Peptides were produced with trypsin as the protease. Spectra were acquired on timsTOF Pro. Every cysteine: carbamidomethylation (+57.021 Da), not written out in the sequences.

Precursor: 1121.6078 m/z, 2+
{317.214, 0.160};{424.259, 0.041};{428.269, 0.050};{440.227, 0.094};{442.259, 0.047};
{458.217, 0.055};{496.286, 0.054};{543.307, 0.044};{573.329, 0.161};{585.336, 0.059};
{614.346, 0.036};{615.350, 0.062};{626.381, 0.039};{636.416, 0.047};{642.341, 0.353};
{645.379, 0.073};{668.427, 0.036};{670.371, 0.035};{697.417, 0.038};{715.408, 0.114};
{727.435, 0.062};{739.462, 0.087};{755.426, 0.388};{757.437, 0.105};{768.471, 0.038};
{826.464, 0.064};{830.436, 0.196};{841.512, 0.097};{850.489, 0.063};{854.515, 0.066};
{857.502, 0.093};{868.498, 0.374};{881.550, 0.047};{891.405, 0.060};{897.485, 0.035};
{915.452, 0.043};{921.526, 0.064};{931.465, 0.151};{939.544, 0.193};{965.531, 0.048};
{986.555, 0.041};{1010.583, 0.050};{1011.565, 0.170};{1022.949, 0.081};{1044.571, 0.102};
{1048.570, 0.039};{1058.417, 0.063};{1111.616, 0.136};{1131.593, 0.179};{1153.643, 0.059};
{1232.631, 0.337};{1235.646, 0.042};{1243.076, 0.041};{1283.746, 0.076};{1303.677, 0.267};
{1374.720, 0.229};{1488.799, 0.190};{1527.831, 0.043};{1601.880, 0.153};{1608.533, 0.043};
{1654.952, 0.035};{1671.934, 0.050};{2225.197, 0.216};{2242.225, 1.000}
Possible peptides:
#1 LAESGLAIIAATSLTDAAQQAVK, 99%
Modified residues: none; Chemical formula: C97H168N26O34; Precursor error: -9.2 ppm; Explained intensity: 63%; Bonds covered: 15 of 22; Order taken from the database: L1-S4, A21-K23
Fragment matches:
- 317.214: y3 +AVK
- 573.329: y5 +QQ
- 715.408: y7 +AA
- 830.436: y8 +D
- 931.465: y9 +T
- 1044.571: y10 +L
- 1131.593: y11 +S
- 1232.631: y12 +T
- 1303.677: y13 +A
- 1374.720: y14 +A
- 1671.934: y17 +AII
- 921.526: y19^2+ +GL
- 458.217: b5
- 642.341: b7 +LA
- 755.426: b8 +I
- 868.498: b9 +I
- 939.544: b10 +A
- 1010.583: b11 +A
- 1111.616: b12 +T
- 1527.831: b16
- 850.489: b9-H2O
- 614.346: a7
- 727.435: a8
- 2242.225: precursor